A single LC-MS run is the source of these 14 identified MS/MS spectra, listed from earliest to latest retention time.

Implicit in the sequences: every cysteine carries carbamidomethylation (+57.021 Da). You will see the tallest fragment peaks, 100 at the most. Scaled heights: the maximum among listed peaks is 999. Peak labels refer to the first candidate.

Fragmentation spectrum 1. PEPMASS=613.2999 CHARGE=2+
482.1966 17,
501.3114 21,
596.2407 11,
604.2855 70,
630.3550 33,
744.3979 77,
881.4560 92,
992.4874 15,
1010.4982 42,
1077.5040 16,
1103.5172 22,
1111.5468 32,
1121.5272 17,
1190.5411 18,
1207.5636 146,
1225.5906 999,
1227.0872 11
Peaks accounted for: p 1225.5906, y8 881.4560, y7 744.3979, y9 1010.4982, y6 630.3550, y10 1111.5468, y5 501.3114, b4 482.1966, y9-H2O 992.4874, b5 596.2407
Best match: NTEHNEAAALR
Certainty: secure
Modified residues: none | Molecular formula: C49H80N18O19 | From protein: DUF488 domain-containing protein (Amuc_0089, B2ULP0) | Location: 99-109 | Precursor neutral mass: 1224.585 Da | Order not shown by the fragments: A7-R11

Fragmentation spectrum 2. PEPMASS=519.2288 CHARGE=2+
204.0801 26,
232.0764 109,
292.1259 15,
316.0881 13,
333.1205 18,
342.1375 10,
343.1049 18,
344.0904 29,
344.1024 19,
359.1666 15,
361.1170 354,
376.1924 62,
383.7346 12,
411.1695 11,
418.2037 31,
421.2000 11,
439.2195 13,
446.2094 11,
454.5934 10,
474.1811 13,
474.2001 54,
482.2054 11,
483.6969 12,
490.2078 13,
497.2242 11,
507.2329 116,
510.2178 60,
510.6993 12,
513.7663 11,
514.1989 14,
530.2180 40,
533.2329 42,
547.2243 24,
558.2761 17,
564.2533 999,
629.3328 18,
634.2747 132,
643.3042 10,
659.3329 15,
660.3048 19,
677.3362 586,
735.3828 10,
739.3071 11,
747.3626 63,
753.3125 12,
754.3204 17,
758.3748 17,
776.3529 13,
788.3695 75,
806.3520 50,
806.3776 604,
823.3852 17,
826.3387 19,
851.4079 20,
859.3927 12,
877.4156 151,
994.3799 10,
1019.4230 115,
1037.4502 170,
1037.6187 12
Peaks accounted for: y5 564.2533, y7 806.3776, y6 677.3362, b3 361.1170, p 1037.4502, y8 877.4156, y4 507.2329, b2 232.0764, y7-H2O 788.3695, y3 376.1924, p-H2O^2 510.2178, b4 474.2001, a2 204.0801, y5-NH3 547.2243, y6-NH3 660.3048, a3 333.1205, b3-H2O 343.1049, y6-H2O 659.3329, y3-NH3 359.1666, y4-NH3 490.2078
Best match: CAELGMNSR
Certainty: secure
Modified residues: only the fixed ones | Molecular formula: C39H68N14O15S2 | From protein: Bifunctional protein FolD (folD, B2UM17) | Location: 55-63 | Precursor neutral mass: 1036.443 Da | Order not shown by the fragments: N7-R9

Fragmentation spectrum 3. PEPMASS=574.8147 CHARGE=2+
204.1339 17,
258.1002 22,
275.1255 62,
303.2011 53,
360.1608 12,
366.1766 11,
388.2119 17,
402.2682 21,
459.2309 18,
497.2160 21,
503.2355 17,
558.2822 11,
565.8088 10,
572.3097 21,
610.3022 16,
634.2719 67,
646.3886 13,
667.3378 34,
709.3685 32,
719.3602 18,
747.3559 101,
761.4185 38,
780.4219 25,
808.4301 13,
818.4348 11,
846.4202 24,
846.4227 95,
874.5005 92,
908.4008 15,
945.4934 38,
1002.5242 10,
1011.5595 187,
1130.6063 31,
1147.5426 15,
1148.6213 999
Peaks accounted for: p 1148.6213, y9 1011.5595, b6 747.3559, b7 846.4227, y8 874.5005, b5 634.2719, b2 275.1255, y3 303.2011, y7 761.4185, b8 945.4934, y4 402.2682, HIDM internal 497.2160, a6 719.3602, y2 204.1339, b4 503.2355, b3 388.2119, y6 646.3886, a7 818.4348, HID internal 366.1766, b9 1002.5242, p-H2O^2 565.8088
Best match: HHIDMIVVGK
Certainty: secure
Modified residues: none | Molecular formula: C51H85N15O13S | From protein: Universal stress protein (Amuc_0071, B2ULC7) | Location: 111-120 | Precursor neutral mass: 1147.615 Da | Order not shown by the fragments: none

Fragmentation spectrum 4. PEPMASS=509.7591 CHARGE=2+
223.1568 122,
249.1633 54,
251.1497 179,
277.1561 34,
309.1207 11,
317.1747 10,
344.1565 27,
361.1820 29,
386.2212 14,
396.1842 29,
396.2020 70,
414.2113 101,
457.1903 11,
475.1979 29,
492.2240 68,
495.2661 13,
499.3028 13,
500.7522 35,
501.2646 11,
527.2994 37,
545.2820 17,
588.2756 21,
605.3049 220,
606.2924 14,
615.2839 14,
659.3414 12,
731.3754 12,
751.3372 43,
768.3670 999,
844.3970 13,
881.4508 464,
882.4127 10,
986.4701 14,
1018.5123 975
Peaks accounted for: y6 768.3670, p 1018.5123, y7 881.4508, y5 605.3049, b2 251.1497, a2 223.1568, b3 414.2113, b3-H2O 396.2020, y4 492.2240, y6-NH3 751.3372, b4 527.2994, p-H2O^2 500.7522, LY internal 277.1561, y4-NH3 475.1979, y3 361.1820, y3-NH3 344.1565, y5-NH3 588.2756, a3 386.2212, a4 499.3028, b7 844.3970
Best match: HLYLMADR
Certainty: secure
Modified residues: none | Molecular formula: C45H71N13O12S | From protein: Alpha-1,3-galactosidase B (glaB, B2UNU8) | Location: 182-189 | Precursor neutral mass: 1017.504 Da | Order not shown by the fragments: A6-D7

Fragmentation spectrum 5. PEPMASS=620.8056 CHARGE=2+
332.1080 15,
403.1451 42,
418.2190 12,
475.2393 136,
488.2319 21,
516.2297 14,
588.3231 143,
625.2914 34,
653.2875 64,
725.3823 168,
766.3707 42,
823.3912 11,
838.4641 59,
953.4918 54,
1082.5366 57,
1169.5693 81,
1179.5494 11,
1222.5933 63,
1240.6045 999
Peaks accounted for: p 1240.6045, y6 725.3823, y5 588.3231, y4 475.2393, y10 1169.5693, b6 653.2875, y7 838.4641, y9 1082.5366, y8 953.4918, b4 403.1451, b7 766.3707, a6 625.2914, a5 488.2319, SED internal 332.1080, b5 516.2297, y3 418.2190, b8 823.3912
Best match: ASEDLHLGWGR
Certainty: secure
Modified residues: none | Molecular formula: C54H81N17O17 | From protein: oligopeptidase A (Amuc_2167, B2UPU6) | Location: 60-70 | Precursor neutral mass: 1239.597 Da | Order not shown by the fragments: W9-R11

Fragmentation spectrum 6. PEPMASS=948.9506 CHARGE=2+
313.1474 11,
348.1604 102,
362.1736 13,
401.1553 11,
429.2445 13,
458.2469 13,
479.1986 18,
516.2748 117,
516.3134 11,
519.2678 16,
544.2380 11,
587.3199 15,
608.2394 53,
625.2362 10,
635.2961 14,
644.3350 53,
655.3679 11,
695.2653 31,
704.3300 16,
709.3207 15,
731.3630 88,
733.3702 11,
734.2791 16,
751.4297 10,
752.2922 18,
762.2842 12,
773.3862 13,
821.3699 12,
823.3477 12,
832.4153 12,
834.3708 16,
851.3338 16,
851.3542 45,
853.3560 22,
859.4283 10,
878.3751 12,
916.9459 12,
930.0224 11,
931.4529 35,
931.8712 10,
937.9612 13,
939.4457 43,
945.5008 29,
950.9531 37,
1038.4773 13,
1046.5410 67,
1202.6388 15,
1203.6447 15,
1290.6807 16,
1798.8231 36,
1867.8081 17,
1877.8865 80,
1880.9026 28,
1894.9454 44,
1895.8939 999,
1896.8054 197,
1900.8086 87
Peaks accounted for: y5 516.2748, b3 348.1604, y8 731.3630, y11 1046.5410, b5 608.2394, y7 644.3350, b8 851.3542, b6 695.2653, y10 945.5008, b4 479.1986, b7 752.2922, b7-H2O 734.2791, y13 M+1 1203.6447, y6 587.3199, y13 1202.6388, b5-CH4SO 544.2380, SGAP internal 313.1474
Best match: M(+15.99)SLMESGVTTISGAPSGQK
Certainty: probable
Runners-up: MSLM(+15.99)ESGVTTISGAPSGQK - outside chance
Same sequence; the site is what is uncertain.
Modified residues: oxidation on M1 | Molecular formula: C77H133N21O30S2 | From protein: Tetratricopeptide repeat protein (Amuc_0965, B2UQR2) | Location: 183-201 | Precursor neutral mass: 1895.887 Da | Order not shown by the fragments: M1-L3, T10-I11, P15-K19

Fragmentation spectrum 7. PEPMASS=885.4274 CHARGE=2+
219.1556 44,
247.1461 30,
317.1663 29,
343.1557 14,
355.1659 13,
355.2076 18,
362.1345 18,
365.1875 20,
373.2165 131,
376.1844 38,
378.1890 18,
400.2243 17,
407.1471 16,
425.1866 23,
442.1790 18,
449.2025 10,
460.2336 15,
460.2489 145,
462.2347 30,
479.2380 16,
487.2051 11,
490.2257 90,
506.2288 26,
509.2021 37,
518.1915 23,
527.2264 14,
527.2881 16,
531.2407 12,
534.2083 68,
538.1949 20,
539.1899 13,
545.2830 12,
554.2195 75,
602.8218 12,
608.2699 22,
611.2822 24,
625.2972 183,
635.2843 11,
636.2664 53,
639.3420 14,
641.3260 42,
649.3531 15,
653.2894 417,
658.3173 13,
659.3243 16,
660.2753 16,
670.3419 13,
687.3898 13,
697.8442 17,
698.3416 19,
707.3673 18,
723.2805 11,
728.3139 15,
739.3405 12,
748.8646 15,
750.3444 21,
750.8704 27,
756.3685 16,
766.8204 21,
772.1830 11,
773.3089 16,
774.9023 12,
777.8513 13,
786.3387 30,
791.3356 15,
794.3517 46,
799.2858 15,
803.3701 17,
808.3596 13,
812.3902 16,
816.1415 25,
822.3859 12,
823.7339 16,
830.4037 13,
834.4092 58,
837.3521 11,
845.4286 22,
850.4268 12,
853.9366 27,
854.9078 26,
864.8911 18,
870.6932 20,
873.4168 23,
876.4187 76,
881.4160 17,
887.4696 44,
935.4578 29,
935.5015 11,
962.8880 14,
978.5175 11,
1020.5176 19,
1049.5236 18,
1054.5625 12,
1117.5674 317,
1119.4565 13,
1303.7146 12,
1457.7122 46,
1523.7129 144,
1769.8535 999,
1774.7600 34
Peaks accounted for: p 1769.8535, b5 653.2894, y10 1117.5674, a5 625.2972, y4 460.2489, y13 1523.7129, y3 373.2165, b4 490.2257, p-H2O^2 876.4187, y7 834.4092, b5-NH3 636.2664, b3 376.1844, b2 247.1461, a4 462.2347, b6 750.3444, y12^2 M+1 698.3416, y9 1020.5176, y3-H2O 355.2076, y14-NH3^2 803.3701, y12^2 697.8442, y6-NH3 670.3419, y6 687.3898, PSVM(+15.99)NI internal 658.3173, b5-H2O 635.2843
Best match: FVENYPSVM(+15.99)NISPTR
Certainty: secure
Modified residues: oxidation on M9 | Molecular formula: C78H120N20O25S | From protein: Tetratricopeptide TPR_2 repeat protein (Amuc_0544, B2UP12) | Location: 223-237 | Precursor neutral mass: 1768.840 Da | Order not shown by the fragments: F1-V2, S7-V8, N10-I11, P13-R15

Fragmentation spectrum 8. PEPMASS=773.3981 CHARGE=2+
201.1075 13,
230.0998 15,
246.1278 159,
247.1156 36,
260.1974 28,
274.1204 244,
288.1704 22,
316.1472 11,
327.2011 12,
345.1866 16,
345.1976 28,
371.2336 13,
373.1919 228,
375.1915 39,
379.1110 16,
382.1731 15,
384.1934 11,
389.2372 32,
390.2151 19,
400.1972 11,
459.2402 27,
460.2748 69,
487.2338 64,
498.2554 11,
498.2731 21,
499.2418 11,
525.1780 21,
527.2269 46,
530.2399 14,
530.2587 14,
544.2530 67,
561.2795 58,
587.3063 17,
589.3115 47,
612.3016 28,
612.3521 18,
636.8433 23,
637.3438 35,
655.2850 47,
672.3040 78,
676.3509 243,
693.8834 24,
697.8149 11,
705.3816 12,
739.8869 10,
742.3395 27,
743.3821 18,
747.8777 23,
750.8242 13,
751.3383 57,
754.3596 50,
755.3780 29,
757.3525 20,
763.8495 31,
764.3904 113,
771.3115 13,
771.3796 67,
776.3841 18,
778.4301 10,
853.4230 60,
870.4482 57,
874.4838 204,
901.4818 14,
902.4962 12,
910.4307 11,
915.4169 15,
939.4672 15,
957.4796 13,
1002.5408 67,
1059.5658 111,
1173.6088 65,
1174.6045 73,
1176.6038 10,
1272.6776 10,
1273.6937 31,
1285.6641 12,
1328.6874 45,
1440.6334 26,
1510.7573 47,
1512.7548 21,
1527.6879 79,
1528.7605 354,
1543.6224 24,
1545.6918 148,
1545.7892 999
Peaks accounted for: p 1545.7892, b2 274.1204, y6 676.3509, b3 373.1919, y8 874.4838, a2 246.1278, p-H2O^2 764.3904, y10 1059.5658, b6 672.3040, y11 M+1 1174.6045, y4 460.2748, y9 1002.5408, b5 544.2530, b7 771.3796, y11 1173.6088, b4 487.2338, b8-NH3 853.4230, b8 870.4482, b7-NH3 754.3596, y5 589.3115, b6-NH3 655.2850, b5-NH3 527.2269, y12^2 M+1 637.3438, y3 389.2372, a3 345.1976, y2 260.1974, a4 459.2402, y12^2 636.8433, a7 743.3821, y11^2 587.3063, b9-H2O 939.4672, y3-H2O 371.2336, b9 957.4796, LVN internal 327.2011, VSE internal 316.1472, y12 1272.6776
Best match: CLVNGQVVSEAELK
Certainty: secure
Modified residues: only the fixed ones | Molecular formula: C65H112N18O23S | From protein: Multifunctional fusion protein (lpxC, B2UNL5) | Location: 419-432 | Precursor neutral mass: 1544.782 Da | Order not shown by the fragments: C1-L2, L13-K14

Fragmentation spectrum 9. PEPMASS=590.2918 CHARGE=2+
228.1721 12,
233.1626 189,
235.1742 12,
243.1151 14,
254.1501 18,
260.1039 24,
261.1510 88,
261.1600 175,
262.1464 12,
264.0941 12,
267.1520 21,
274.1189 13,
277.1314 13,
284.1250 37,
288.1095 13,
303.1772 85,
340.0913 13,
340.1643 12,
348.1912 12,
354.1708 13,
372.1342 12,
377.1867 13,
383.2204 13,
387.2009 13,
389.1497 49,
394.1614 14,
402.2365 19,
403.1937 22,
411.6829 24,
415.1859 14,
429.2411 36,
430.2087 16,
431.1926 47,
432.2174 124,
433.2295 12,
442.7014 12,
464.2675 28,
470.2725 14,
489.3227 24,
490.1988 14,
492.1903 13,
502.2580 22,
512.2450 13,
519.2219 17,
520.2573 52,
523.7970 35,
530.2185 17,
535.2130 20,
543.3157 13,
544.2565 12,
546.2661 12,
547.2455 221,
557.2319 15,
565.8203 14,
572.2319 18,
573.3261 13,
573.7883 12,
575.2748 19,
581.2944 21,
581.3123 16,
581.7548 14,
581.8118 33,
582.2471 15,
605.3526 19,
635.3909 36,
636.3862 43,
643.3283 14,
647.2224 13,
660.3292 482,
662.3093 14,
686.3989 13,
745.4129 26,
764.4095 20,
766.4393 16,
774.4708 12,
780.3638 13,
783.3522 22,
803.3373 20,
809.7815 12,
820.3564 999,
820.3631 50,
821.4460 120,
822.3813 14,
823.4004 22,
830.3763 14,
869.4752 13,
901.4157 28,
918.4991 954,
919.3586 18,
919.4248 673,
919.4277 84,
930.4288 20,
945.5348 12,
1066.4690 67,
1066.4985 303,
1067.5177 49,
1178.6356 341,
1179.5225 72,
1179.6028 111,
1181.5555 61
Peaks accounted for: y5 660.3292, y8 1066.4985, y4 547.2455, a2 233.1626, b2 261.1600, y3 432.2174, y2 303.1772, y7 919.4277, b4 520.2573, y6 820.3631, CLD internal 389.1497, y7-H2O 901.4157, p-H2O^2 581.2944, y6-NH3 803.3373, y4-NH3 530.2185
Best match: IFVCLDEQR
Certainty: secure
Modified residues: only the fixed ones | Molecular formula: C51H82N14O16S | From protein: ErfK/YbiS/YcfS/YnhG family protein (Amuc_0820, B2UQB8) | Location: 84-92 | Precursor neutral mass: 1178.569 Da | Order not shown by the fragments: Q8-R9

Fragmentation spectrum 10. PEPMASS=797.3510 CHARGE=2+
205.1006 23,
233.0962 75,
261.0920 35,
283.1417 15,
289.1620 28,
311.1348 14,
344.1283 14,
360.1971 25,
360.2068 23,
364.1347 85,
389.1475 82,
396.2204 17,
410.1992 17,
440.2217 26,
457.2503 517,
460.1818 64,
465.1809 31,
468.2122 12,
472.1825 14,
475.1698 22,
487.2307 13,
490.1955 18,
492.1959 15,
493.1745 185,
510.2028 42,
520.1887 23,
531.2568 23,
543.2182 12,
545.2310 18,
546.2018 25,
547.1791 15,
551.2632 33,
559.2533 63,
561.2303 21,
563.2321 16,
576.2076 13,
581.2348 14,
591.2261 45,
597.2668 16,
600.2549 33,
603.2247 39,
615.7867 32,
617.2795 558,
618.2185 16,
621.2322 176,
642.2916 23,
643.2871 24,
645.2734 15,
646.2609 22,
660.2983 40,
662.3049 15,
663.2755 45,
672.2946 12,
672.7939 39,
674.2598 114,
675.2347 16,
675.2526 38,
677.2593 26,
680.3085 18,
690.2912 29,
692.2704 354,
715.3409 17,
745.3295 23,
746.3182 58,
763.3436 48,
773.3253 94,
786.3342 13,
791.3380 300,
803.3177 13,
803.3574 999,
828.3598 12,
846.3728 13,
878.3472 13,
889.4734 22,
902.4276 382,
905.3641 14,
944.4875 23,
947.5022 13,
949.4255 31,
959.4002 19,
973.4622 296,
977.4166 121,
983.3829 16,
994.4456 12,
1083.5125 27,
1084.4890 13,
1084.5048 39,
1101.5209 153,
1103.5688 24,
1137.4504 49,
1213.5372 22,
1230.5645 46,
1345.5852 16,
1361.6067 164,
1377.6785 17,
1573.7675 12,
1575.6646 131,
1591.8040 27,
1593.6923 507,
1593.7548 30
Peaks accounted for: y6 803.3574, y5 617.2795, y4 457.2503, p 1593.6923, y7 902.4276, b6 692.2704, b7 791.3380, y8 973.4622, b4 493.1745, b5 621.2322, y11 1361.6067, y9 1101.5209, b8 977.4166, b6-H2O 674.2598, b7-H2O 773.3253, b3 364.1347, MEQ internal 389.1475, b2 233.0962, MEQA internal 460.1818, b9 1137.4504, a7 763.3436, y10 1230.5645, b5-H2O 603.2247, y11-NH3^2 672.7939, y9-NH3 1084.5048, y9^2 551.2632, y5-NH3 600.2549, y10^2 615.7867, a8 949.4255, a4 465.1809, y2 289.1620, y4-NH3 440.2217, y3 360.1971, MMEQ internal 520.1887, a2 205.1006, b4-H2O 475.1698, y10-NH3 1213.5372, b8-H2O 959.4002, y8^2 487.2307, y6-NH3 786.3342, y11-H2O^2 672.2946
Best match: TMMEQAVWCPANR
Certainty: secure
Modified residues: only the fixed ones | Molecular formula: C66H104N20O20S3 | From protein: L-fucose isomerase (fucI, B2UN39) | Location: 425-437 | Precursor neutral mass: 1592.687 Da | Order not shown by the fragments: T1-M2, N12-R13

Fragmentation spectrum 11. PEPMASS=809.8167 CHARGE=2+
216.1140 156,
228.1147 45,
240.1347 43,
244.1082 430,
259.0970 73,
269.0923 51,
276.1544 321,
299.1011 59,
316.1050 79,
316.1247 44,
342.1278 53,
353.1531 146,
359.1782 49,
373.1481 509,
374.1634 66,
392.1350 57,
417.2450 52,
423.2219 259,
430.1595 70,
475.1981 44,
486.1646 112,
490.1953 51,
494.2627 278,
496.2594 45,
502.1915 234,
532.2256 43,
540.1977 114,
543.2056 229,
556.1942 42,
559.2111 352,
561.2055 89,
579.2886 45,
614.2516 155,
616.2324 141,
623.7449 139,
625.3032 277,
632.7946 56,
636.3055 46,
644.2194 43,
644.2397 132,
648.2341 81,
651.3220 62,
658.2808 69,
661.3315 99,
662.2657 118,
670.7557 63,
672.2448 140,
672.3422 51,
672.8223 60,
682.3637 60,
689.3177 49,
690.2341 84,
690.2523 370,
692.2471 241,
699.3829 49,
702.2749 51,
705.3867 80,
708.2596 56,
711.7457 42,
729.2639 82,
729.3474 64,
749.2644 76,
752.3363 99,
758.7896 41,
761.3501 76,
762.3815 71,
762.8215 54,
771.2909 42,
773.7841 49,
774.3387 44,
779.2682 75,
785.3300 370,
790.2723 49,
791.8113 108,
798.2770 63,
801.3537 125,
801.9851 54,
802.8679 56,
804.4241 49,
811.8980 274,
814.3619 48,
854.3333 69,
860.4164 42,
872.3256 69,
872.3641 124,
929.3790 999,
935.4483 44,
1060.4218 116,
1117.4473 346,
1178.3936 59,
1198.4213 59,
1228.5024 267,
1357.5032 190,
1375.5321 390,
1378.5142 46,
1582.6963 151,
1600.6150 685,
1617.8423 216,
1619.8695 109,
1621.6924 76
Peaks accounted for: y8 929.3790, b3 373.1481, b2 244.1082, y12 1375.5321, b6 690.2523, y6 785.3300, b5 559.2111, y10 1117.4473, y2 276.1544, y4 494.2627, y5 625.3032, y3 423.2219, b4 502.1915, y12-H2O 1357.5032, a2 216.1140, b6-H2O 672.2448, y11^2 623.7449, y7 872.3641, y9 1060.4218, b7-H2O 729.2639, b11-H2O 1178.3936
Best match: GWEEGMGSCMAFEK
Certainty: secure
Modified residues: only the fixed ones | Molecular formula: C68H99N17O23S3 | From protein: Alpha-1,3-galactosidase B (glaB, B2UNU8) | Location: 372-385 | Precursor neutral mass: 1617.619 Da | Order not shown by the fragments: G1-W2, E13-K14

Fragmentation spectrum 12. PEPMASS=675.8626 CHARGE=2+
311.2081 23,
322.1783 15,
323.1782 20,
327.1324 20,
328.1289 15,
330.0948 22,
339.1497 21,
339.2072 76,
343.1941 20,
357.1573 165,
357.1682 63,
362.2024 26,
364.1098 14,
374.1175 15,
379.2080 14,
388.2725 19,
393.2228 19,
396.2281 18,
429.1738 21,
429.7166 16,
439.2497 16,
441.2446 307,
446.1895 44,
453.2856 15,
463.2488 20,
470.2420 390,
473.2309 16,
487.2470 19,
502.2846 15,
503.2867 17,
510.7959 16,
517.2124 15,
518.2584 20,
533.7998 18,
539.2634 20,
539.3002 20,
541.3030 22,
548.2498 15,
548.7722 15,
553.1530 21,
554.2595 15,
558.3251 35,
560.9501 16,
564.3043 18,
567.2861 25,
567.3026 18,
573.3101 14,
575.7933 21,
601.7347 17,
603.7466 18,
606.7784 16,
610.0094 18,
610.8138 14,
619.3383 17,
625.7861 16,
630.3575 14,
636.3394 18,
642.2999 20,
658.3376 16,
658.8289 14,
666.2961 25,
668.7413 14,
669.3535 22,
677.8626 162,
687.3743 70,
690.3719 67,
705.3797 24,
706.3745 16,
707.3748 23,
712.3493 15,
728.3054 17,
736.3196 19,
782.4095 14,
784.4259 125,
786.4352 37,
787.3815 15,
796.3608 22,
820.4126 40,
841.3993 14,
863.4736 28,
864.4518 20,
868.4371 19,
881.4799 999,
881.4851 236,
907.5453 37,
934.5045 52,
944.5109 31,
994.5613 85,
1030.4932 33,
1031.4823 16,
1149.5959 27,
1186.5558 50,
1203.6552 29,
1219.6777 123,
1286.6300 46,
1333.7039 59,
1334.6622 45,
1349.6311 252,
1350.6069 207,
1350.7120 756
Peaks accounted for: p 1350.7120, b4 470.2420, y8^2 441.2446, y8 881.4851, b3 357.1573, y7 784.4259, y11 1219.6777, y9 994.5613, y6 687.3743, y8-H2O 863.4736, b3-H2O 339.1497, y8-NH3 864.4518, a5 539.3002, b5 567.3026, y5 630.3575
Best match: MPQLPPGQDVLR
Certainty: secure
Modified residues: none | Molecular formula: C59H99N17O17S | From protein: Polysaccharide export protein (Amuc_1414, B2UKW4) | Location: 62-73 | Precursor neutral mass: 1349.711 Da | Order not shown by the fragments: P2-Q3, Q8-R12

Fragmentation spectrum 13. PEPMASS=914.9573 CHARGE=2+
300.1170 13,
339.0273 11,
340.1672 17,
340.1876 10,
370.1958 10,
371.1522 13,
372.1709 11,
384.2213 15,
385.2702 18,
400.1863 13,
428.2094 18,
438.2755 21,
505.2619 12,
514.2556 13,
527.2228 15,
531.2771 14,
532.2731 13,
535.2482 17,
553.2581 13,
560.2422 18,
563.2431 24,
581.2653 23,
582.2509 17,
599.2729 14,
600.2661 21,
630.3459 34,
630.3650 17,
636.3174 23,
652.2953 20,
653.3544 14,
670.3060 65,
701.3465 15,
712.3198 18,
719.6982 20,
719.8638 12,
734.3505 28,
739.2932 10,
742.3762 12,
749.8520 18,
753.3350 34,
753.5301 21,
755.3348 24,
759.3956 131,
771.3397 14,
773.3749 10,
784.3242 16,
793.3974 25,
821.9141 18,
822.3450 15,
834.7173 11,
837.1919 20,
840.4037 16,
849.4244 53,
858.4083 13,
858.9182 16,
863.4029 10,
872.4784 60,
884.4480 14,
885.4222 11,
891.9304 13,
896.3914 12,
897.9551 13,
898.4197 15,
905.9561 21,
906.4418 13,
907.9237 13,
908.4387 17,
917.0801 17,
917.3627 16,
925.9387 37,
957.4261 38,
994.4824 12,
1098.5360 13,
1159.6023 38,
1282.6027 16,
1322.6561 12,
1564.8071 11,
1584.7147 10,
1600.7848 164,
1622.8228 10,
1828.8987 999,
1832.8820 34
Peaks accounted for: p 1828.8987, y14 1600.7848, y6 759.3956, b7 670.3060, y7 872.4784, b9 957.4261, y9 1159.6023, y5 630.3459, b8-H2O 753.3350, p-H2O^2 905.9561, b7-H2O 652.2953, b6 599.2729, b8 771.3397, p-NH3^2 906.4418, DGPT internal 371.1522, y15^2 858.4083, y4-NH3 514.2556, y6-NH3 742.3762
Best match: LDGPTDATWLEVNLER
Certainty: secure
Modified residues: none | Molecular formula: C80H125N21O28 | From protein: Hyalurononglucosaminidase (Amuc_0052, B2ULA9) | Location: 765-780 | Precursor neutral mass: 1827.900 Da | Order not shown by the fragments: G3-D6, V12-R16

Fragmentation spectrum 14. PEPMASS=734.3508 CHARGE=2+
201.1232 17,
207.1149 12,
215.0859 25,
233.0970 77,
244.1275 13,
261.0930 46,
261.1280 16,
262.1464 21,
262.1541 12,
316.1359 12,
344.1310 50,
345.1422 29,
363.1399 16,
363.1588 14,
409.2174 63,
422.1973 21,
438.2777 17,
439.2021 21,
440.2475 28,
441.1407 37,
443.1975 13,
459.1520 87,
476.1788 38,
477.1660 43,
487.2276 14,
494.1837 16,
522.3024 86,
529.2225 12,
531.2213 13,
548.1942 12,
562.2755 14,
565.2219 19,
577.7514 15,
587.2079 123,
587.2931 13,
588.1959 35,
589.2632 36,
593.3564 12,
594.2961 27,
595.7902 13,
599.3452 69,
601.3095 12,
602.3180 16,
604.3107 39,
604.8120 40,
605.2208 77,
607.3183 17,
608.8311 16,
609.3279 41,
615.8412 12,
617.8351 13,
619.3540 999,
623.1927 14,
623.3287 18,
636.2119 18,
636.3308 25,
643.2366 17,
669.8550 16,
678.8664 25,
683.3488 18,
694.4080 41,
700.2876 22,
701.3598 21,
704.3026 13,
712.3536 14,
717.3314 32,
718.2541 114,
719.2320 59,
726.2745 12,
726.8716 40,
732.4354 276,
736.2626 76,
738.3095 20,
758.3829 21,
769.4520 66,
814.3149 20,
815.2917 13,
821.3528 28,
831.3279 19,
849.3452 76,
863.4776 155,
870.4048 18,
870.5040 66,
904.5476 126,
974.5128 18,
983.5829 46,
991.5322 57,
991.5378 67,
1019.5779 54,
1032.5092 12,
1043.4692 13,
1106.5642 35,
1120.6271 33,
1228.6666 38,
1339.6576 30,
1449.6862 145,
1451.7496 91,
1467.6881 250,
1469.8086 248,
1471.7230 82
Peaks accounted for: y5 619.3540, y6 732.4354, p 1467.6881, y7 863.4776, b5-H2O 587.2079, b6-H2O 718.2541, b4-H2O 459.1520, y4 522.3024, a2 233.0970, b5 605.2208, b7 849.3452, b6 736.2626, y8 991.5378, y3 409.2174, b6-NH3 719.2320, b3-H2O 344.1310, b2 261.0930, b4 477.1660, y10^2 M+1 604.8120, y10^2 604.3107, MTDQ internal 476.1788, b5-NH3 588.1959, y9 1106.5642, TDQ internal 345.1422, a7 821.3528, b7-H2O 831.3279, y8-NH3 974.5128, y10-NH3^2 595.7902, y2 262.1541
Best match: EMTDQMLPLFSR
Certainty: secure
Modified residues: none | Molecular formula: C63H102N16O20S2 | From protein: Serine/threonine protein kinase (Amuc_0589, B2UPE9) | Location: 711-722 | Precursor neutral mass: 1466.687 Da | Order not shown by the fragments: E1-M2, S11-R12
Likely co-fragmented peptide: AYNTDPITLFSVK, charge 2, m/z 734.89; its peaks: b5 565.2219, y6 694.4080, y8 904.5476, y9 1019.5779, y10 1120.6271

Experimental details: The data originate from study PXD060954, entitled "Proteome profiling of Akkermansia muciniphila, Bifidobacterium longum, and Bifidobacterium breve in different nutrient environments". Species sampled: Akkermansia muciniphila ATCC BAA-835. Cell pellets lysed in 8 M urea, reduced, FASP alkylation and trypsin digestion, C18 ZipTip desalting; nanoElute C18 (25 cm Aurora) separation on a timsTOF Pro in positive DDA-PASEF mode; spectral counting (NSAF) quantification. Experimental condition: strain: ATCC BAA-835; treatment: monoculture; medium: BHI base medium; material: cell pellet; time: 24 h. Protease used: trypsin. Instrument of acquisition: timsTOF Pro.